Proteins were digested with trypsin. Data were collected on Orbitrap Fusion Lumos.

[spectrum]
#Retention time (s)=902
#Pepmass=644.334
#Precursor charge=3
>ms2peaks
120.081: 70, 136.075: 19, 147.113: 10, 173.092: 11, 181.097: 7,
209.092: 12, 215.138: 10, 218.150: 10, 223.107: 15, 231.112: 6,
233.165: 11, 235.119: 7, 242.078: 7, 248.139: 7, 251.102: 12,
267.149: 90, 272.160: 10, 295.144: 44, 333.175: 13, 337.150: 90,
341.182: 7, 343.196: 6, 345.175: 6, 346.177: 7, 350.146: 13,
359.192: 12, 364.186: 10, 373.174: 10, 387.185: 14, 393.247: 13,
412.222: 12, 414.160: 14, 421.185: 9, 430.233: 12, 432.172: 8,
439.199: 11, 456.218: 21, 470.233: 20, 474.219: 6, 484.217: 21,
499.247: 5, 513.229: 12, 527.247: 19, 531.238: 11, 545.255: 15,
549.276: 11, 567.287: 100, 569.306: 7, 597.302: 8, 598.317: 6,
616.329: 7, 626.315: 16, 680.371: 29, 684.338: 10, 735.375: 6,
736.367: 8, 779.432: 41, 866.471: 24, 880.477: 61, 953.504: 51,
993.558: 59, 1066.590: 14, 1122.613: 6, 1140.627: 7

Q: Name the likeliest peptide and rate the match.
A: EPQFISYLSSVLPHDAK (0.99)

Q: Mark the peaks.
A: immonium F (120.08); immonium Y (136.08); y1 (147.11); b2-H2O (209.09); y2 (218.15); internal SY-CO (223.11); internal PH (235.12); internal SY (251.10); y3 (333.18); b3-H2O (337.15); internal ISY-H2O (346.18); internal PHD (350.15); internal ISY (364.19); internal PHDA (421.19); y4 (470.23); b4-H2O (484.22); y5-H2O (549.28); y5 (567.29); b5-H2O (597.30); y6 (680.37); b6-H2O (684.34); internal PQFISY (736.37); y7 (779.43); y8 (866.47); y9 (953.50); y10 (1066.59)

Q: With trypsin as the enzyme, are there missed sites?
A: None.

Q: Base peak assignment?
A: It is y5 at m/z 567.287: the last 5 residues (PHDAK), charge 1+.